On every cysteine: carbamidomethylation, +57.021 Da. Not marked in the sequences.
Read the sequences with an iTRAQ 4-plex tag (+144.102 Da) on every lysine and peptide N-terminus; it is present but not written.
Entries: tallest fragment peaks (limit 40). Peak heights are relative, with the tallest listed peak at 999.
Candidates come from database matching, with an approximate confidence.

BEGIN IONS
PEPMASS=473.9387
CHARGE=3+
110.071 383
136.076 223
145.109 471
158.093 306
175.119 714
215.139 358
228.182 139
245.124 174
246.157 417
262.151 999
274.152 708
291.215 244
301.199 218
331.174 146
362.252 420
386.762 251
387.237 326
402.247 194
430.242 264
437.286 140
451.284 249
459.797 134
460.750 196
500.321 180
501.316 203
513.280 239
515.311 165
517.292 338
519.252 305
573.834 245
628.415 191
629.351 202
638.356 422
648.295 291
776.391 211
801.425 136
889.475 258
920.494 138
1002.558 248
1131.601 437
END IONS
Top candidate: EILKEQESR
Chance of being right: 99%
Other contenders: none found
Mods: only the fixed ones
Molecular formula: C55[13C]6H106N16[15N]2O20
Error: -2.1 ppm
Backbone bonds with an ion: 8 of 8
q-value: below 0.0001
From protein: Parkinson disease protein 7 homolog (Park7, Q99LX0)
Precursor neutral mass: 1418.794 Da
Stretches of unproven order: none
Annotation: 145.109 = tag ion, 158.093 = y1-NH3, 175.119 = y1, 245.124 = y2-NH3, 246.157 = a1, 262.151 = y2, 274.152 = b1, 386.762 = b4^2, 387.237 = b2, 402.247 = internal-KE, 451.284 = b5^2, 460.750 = y6^2, 500.321 = b3, 515.311 = b6^2, 517.292 = y7^2, 519.252 = y4, 573.834 = y8^2, 628.415 = internal-ILKE, 648.295 = y5, 920.494 = y6

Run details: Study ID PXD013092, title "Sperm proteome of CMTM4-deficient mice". Taxonomy: Mus musculus. Experimental condition: material: sperm; itraq mix: Cmtm4 knockout and wild type. Digestion protease: trypsin. Analysis was carried out on Q Exactive.